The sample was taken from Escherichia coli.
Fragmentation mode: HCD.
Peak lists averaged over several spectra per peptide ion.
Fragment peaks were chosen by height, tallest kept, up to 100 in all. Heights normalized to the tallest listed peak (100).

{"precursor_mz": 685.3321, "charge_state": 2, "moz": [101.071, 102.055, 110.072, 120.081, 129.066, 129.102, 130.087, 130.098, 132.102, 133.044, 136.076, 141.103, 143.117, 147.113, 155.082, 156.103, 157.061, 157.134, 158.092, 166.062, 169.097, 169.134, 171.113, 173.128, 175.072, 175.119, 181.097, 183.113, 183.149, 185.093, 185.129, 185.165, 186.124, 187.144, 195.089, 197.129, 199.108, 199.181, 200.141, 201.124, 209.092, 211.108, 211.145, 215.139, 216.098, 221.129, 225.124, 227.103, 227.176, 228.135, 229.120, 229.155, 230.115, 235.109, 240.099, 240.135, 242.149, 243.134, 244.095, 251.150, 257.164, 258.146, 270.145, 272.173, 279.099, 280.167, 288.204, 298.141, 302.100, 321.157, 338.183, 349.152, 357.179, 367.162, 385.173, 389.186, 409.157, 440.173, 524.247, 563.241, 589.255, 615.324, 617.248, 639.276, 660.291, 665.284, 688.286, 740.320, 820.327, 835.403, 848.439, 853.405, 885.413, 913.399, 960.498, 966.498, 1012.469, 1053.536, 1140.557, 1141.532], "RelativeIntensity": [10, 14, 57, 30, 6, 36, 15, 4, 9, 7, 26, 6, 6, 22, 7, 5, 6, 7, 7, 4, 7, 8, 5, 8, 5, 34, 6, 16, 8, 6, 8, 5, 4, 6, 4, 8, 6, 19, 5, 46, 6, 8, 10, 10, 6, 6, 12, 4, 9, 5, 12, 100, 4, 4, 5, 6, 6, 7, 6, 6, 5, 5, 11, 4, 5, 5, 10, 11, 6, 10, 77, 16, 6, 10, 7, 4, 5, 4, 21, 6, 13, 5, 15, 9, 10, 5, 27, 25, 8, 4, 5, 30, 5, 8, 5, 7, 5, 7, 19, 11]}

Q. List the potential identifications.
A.
1. TFC(cam)AHAPGAVEPL, near certain

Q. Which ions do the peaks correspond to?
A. 132.102 (y1), 229.155 (y2), 409.157 (b3), 617.248 (b5), 688.286 (b6), 913.399 (b9), 1012.469 (b10), 211.145 (y2-18), 221.129 (a2), 589.255 (a5), 660.291 (a6), 885.413 (a9), 228.135 (int(GAV)), 357.179 (int(GAVE)), 440.173 (int(C(cam)AHA)), 102.055 (imm. E), 110.072 (imm. H), 120.081 (imm. F), 133.044 (imm. C(cam))

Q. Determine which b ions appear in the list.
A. b3, b5, b6, b9 and b10.

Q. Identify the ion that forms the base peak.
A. m/z 229.155 = y2; the last 2 residues (PL), charge 1+.